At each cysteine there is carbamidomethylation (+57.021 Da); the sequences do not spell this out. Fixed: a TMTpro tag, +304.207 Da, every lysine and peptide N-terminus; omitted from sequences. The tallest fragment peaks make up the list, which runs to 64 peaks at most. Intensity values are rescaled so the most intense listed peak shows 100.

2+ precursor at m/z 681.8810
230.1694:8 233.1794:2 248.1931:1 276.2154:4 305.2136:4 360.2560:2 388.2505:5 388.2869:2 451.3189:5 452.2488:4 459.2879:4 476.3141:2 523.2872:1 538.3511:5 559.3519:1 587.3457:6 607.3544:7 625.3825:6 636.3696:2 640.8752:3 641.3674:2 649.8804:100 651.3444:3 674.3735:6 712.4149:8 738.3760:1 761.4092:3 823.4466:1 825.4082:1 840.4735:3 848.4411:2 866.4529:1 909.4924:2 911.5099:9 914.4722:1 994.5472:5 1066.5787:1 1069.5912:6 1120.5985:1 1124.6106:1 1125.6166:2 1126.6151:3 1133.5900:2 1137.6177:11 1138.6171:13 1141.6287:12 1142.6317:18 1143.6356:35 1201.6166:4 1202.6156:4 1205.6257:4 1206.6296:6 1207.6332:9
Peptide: M(ox)AQSSSK
Estimated probability: 90%
Competing matches: none in contention
PTMs: oxidation on M1; Chemical formula: C44[13C]14H101N11[15N]4O19S; Calculated monoisotopic mass: 1361.7470 Da; Bonds covered: 6 of 6; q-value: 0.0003; From protein: Cullin-1 (CUL1, Q13616); Location: 411-417; Organism: Homo sapiens
Fragment ions:
intact tag	305.2136
y1	451.3189
b1	452.2488
b2-CH4SO	459.2879
b2	523.2872
y2	538.3511
b3-CH4SO	587.3457
y3	625.3825
p-CH4SO^2	649.8804
b3	651.3444
b4-CH4SO	674.3735
y4	712.4149
b4	738.3760
b5-CH4SO	761.4092
y5-NH3	823.4466
b5	825.4082
y5	840.4735
b6-CH4SO	848.4411
y6	911.5099

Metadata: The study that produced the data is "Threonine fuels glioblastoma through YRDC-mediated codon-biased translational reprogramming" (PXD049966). Sample: Homo sapiens. The sample was digested using trypsin. Setup: Orbitrap Fusion Lumos, HCD.